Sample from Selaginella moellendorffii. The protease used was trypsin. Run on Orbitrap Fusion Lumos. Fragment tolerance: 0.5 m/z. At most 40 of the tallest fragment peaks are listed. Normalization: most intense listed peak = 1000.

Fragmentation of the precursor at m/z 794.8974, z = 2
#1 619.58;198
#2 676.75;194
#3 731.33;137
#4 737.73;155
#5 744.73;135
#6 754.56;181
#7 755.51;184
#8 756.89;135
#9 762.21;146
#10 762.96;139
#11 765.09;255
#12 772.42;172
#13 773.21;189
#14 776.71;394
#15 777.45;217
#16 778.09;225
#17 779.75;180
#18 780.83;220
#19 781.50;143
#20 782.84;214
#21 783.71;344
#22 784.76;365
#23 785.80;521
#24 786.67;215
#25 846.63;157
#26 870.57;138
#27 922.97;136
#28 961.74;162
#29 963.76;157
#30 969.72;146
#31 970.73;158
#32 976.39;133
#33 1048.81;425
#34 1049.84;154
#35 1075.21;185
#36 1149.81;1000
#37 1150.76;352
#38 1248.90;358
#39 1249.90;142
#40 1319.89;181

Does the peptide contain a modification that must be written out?
No reportable modification.

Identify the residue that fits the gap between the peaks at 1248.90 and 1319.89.
The observed gap, 70.99, agrees with the residue mass of alanine (A), 71.04.

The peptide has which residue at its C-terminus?
Arginine (R).

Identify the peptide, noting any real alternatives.
1. TPAAVTSDNISDEIR	99%

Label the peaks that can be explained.
619.58 y5+, 846.63 y7+, 961.74 y8+, 1048.81 y9+, 1149.81 y10+, 1248.90 y11+, 1319.89 y12+, 744.73 y14++, 970.73 b10+, 785.80 prec-H2O++, 1049.84 y9+ 13C, 1150.76 y10+ 13C, 1249.90 y11+ 13C

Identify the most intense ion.
m/z 1149.81 is labelled y10+, which refers to the last 10 residues (TSDNISDEIR), charge 1+.

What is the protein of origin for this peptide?
1-acylglycerol-3-phosphate O-acyltransferase (SELMODRAFT_437414, D8QQR3), residues 19 to 33.

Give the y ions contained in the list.
y5, y7, y8, y9, y10, y11, y12 and y14.